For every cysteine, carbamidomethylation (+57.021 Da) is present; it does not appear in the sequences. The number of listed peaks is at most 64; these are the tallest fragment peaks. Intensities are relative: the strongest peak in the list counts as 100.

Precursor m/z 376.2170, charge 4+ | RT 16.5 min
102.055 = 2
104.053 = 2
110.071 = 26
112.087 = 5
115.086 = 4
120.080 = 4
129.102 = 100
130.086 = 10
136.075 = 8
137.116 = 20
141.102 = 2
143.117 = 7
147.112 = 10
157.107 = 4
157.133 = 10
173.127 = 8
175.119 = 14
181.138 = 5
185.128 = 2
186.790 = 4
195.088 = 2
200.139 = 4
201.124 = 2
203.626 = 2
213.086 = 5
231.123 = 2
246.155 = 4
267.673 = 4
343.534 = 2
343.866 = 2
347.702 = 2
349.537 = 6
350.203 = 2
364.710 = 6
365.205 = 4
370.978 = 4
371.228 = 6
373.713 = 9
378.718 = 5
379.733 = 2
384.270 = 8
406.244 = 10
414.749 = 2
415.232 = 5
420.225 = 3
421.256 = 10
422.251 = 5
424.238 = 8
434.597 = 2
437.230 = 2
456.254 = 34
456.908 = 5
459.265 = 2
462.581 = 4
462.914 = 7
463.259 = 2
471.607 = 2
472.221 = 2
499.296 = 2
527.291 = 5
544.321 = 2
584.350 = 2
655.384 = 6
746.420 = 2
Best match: AIRDAKTPDKMKK (confidence 99%)
Modifications: none
Molecular formula: C64H116N20O19S
Monoisotopic mass: 1500.8446 Da
Source protein: Ras GTPase-activating-like protein IQGAP1 (IQGAP1, P46940)
Taxon: Homo sapiens
Stretches of unproven order: A1-I2, R3-D4, P8-D9, M11-K12
Labelled peaks:
147.112,y1
406.244,y3
203.626,y3++
267.673,y4++
746.420,y6
373.713,y6++
424.238,y7++
349.537,y9+++
185.128,b2
456.254,b4
527.291,b5
655.384,b6
378.718,b7++
129.102,y1-H2O
130.086,y1-NH3
364.710,y6-H2O++
415.232,y7-H2O++
157.133,a2
499.296,a5
472.221,int(PDKM)
104.053,M immonium
112.087,R-NH3 immonium

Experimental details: The specimen is from Homo sapiens. Proteolysis: trypsin. Spectra were acquired by HCD fragmentation.